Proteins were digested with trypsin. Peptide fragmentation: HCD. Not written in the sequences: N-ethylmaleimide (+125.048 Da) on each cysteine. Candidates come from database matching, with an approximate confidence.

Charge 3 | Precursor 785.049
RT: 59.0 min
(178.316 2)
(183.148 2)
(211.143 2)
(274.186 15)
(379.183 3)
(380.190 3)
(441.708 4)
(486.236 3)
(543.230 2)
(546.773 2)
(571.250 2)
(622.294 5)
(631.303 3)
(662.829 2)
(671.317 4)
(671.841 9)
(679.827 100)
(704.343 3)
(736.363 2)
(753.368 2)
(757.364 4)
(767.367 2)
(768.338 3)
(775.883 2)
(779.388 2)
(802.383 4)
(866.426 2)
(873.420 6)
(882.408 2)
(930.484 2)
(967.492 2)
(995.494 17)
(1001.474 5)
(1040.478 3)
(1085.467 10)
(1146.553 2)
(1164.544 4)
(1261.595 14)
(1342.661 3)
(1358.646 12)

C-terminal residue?
R, that is, arginine.

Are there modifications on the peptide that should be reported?
No modifications to list.

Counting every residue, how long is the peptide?
Residues: 19.

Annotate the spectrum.
183.148: internal-PL-CO
211.143: internal-PL
274.186: y2
380.190: b3
441.708: b7^2
486.236: internal-PPYQ
543.230: internal-HNQY
546.773: b9^2
622.294: b5
631.303: y10^2
671.317: y11-NH3^2
679.827: y11^2
704.343: y17^3
736.363: y12^2
775.883: y13-H2O^2
802.383: y6
866.426: y14^2
873.420: y7
882.408: b7
967.492: a8
995.494: b8
1001.474: y8
1040.478: b17^2
1164.544: y9
1261.595: y10
1358.646: y11

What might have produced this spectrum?
#1 LEHNQYPLPPYQAFEHDVR	99%